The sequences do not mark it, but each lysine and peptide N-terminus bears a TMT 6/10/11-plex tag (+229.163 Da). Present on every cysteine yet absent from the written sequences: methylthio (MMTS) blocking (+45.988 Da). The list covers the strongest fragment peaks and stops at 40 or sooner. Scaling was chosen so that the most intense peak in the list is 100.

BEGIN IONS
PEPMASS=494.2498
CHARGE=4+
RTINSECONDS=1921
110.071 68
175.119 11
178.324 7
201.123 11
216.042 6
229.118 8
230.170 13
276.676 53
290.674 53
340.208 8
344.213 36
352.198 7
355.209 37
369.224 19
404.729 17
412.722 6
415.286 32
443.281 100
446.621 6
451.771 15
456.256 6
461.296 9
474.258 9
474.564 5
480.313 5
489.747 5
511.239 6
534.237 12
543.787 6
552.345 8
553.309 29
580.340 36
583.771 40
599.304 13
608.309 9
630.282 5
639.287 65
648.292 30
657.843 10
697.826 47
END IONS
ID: NVHVEVY[Phospho]DRPSPPR
Confidence in the match: very strong, 99%
Chemical formula: C81[13C]4H134N24[15N]O27P
Calculated monoisotopic mass: 1972.9723 Da
Error: -1.1 ppm
Explained intensity: 83%
Cleavages seen: 12 of 13
Protein: Titin (Ttn, A2ASS6)
Position in protein: 17278-17291
Taxon: Mus musculus
Neutral mass: 1972.970 Da
Peak annotations: b2 at 443.28, imm. H at 110.07, y10-H2O^2 at 639.29, b3^2 at 290.67, y11^2 at 697.83, y9^2 at 583.77, y6^2 at 355.21, b3 at 580.34, b1 at 344.21, a2 at 415.29, y10^2 at 648.29, y5 at 553.31, y3 at 369.22, b5^2 at 404.73, cleaved tag at 230.17, y8^2 at 534.24, y1 at 175.12, VE-CO internal at 201.12, a3 at 552.35, b4^2 at 340.21, VE internal at 229.12, y3-NH3 at 352.20, y4 at 456.26, y7^2 at 412.72, y12^3 at 511.24, imm. Y(ph) at 216.04, parent-H2O^4 at 489.75, b9^3 at 474.56

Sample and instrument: Organism of origin: Mus musculus. Experimental condition: strain: C57BL/6J; material: quadriceps muscle; extract: TiO2 phosphopeptide enrichment (acetyl-lysine flow-through); sex: female; mixed groups: young, aged, aged + Corylin, pooled reference. Proteins were proteolysed with trypsin. Acquired on Orbitrap Fusion Lumos.